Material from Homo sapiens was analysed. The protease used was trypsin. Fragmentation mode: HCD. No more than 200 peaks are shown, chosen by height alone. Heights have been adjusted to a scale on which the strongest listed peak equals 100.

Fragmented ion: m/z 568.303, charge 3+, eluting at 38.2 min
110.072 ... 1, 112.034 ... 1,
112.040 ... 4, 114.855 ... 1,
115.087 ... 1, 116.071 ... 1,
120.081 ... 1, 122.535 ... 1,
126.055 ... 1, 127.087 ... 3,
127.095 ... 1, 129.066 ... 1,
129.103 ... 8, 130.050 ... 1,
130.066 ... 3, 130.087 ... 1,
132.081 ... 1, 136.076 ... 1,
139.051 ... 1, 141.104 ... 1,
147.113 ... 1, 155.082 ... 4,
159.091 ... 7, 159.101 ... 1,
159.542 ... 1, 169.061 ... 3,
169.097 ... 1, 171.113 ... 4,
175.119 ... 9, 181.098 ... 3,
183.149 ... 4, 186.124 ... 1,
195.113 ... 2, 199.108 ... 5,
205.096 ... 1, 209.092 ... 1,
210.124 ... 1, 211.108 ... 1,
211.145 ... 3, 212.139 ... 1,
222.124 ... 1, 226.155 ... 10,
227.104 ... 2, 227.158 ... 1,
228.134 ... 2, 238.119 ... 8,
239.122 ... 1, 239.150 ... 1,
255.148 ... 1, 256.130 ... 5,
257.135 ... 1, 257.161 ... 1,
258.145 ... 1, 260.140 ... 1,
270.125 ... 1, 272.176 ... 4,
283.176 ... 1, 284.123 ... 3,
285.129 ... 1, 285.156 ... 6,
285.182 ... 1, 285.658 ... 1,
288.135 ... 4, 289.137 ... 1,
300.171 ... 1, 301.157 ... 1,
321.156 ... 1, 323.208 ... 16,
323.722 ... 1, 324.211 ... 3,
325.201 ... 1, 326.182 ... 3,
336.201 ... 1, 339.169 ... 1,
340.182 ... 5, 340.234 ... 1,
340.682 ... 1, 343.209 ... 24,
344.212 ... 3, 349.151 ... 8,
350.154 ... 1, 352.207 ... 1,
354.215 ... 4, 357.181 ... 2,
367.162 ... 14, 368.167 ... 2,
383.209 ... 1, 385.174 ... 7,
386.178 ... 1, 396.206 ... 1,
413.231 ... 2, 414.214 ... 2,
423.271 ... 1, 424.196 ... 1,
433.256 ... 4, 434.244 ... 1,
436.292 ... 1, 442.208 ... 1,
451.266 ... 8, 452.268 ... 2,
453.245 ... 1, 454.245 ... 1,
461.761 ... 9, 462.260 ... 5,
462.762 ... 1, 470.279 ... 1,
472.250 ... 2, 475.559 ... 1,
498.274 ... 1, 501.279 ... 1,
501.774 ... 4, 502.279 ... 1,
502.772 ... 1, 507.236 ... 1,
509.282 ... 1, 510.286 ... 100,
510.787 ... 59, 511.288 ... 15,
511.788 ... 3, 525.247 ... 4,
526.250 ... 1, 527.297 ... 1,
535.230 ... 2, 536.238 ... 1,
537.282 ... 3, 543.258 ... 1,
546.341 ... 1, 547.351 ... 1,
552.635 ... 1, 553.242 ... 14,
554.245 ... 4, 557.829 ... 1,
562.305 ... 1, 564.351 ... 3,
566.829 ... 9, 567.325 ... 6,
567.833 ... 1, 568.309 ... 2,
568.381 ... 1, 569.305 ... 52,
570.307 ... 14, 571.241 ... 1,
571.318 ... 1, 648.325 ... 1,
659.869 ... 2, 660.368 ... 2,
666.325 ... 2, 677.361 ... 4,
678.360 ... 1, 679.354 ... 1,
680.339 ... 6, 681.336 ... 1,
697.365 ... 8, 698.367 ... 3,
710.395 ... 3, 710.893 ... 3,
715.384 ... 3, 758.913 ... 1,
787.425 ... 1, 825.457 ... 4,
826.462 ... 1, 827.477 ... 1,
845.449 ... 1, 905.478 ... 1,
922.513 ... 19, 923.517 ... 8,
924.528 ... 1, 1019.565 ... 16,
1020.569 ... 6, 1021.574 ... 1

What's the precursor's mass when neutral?
Multiplying (m/z − 1.00728) by 3 gives a neutral mass of 1701.887 Da.

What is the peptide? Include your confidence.
(ac)-SGPTWLPPKQPEPAR
Certainty: 99%

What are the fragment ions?
127.087 int. GP-CO; 130.050 b1; 141.104 int. PA-CO; 155.082 int. GP; 159.091 imm. W; 169.061 b2-H2O; 169.097 int. PA; 171.113 int. PT-CO; 175.119 y1; 181.098 int. PT-H2O; 183.149 int. LP-CO; 195.113 int. PP; 199.108 int. PT; 209.092 int. PE-H2O; 211.145 int. LP; 226.155 int. PK; 227.104 int. PE; 227.158 int. PK isotope; 256.130 a3; 257.135 a3 isotope; 257.161 int. KQ; 260.140 int. TW-CO; 270.125 int. TW-H2O; 272.176 int. WL-CO; 284.123 b3; 285.129 b3 isotope; 285.156 y5++; 285.658 y5++ isotope; 288.135 int. TW; 289.137 int. TW isotope; 300.171 int. WL; 323.208 int. PPK; 324.211 int. PPK isotope; 325.201 y3-H2O; 326.182 y3-NH3; 340.182 y6-H2O++; 340.682 y6-H2O++ isotope; 343.209 y3; 344.212 y3 isotope; 354.215 int. PKQ; 357.181 a4; 367.162 b4-H2O; 368.167 b4-H2O isotope; 385.174 b4; 386.178 b4 isotope; 413.231 y7++; 436.292 int. LPPK; 442.208 int. GPTW; 451.266 int. PPKQ; 452.268 int. PPKQ isotope; 453.245 y8-NH3++; 454.245 y4-H2O; 461.761 y8++; 462.260 y8++ isotope; 462.762 y8++ 2nd isotope; 472.250 y4; 498.274 int. PTWL; 501.279 y9-H2O++; 501.774 y9-NH3++; 502.279 y9-NH3++ isotope; 510.286 y9++; 510.787 y9++ isotope; 511.288 y9++ 2nd isotope; 511.788 y9++ 3rd isotope; 553.242 b5-H2O; 554.245 b5-H2O isotope; 557.829 y10-H2O++; 562.305 parent-H2O+++; 659.869 y11++; 660.368 y11++ isotope; 666.325 b6-H2O; 677.361 int. PPKQPE; 678.360 int. PPKQPE isotope; 679.354 y6-H2O; 680.339 y6-NH3; 681.336 y6-NH3 isotope; 697.365 y6; 698.367 y6 isotope; 710.395 y12++; 710.893 y12++ isotope; 758.913 y13++; 787.425 y14++; 825.457 y7; 826.462 y7 isotope; 905.478 y8-NH3; 922.513 y8; 923.517 y8 isotope; 924.528 y8 2nd isotope; 1019.565 y9; 1020.569 y9 isotope; 1021.574 y9 2nd isotope

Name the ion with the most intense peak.
The signal at m/z 510.286 is annotated y9++: the last 9 residues (PPKQPEPAR), charge 2+.

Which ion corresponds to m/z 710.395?
You are looking at y12++ at m/z 710.395, which corresponds to the last 12 residues (TWLPPKQPEPAR), charge 2+.

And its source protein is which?
Thyroid receptor-interacting protein 6 (TRIP6, Q15654), residues 2 to 16.

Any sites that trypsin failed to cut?
The count is 1, after K9.